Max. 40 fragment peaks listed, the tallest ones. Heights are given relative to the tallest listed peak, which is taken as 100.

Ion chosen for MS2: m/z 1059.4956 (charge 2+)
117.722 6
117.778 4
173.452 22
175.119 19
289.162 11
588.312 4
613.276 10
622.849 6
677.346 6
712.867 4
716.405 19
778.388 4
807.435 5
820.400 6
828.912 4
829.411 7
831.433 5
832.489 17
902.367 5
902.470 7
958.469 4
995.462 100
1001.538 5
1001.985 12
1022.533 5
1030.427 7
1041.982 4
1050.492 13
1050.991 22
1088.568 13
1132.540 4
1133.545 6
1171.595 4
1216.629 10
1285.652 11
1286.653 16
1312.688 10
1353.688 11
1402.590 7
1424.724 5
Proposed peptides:
1. DSTSATMAHQSVADKLNADR | 0.99
Theoretical neutral mass: 2116.9807 Da; Precursor error: -1.9 ppm; Explained intensity: 45%; Cleavages seen: 14 of 19; From protein: Glutamyl-tRNA(Gln) amidotransferase subunit A (gatA, A0AA86AK34); Species: Sulfurospirillum multivorans; Precursor neutral mass: 2116.977 Da; Stretches of unproven order: T3-A5, L16-D19
Matched peaks: {"175.119": "y1", "588.312": "y5", "677.346": "y12(2+)", "712.867": "y13(2+)", "716.405": "y6", "778.388": "y14(2+)", "820.400": "y15-NH3(2+)", "828.912": "y15(2+)", "829.411": "y15(2+) iso1", "831.433": "y7", "902.367": "b9", "902.470": "y8", "958.469": "y18(2+)", "1001.538": "y9", "1001.985": "y19(2+)", "1030.427": "b10", "1050.492": "p-H2O(2+)", "1050.991": "p-NH3(2+)", "1088.568": "y10", "1216.629": "y11", "1353.688": "y12", "1402.590": "b14", "1424.724": "y13"}

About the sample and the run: Species in the dataset: Sulfurospirillum multivorans and Sulfurospirillum cavolei NBRC 109482. The sample: material: cells; extract: crude extract, short SDS gel cleanup. Proteins were cut into peptides with trypsin. Precursors were fragmented using HCD; instrument: Orbitrap Fusion.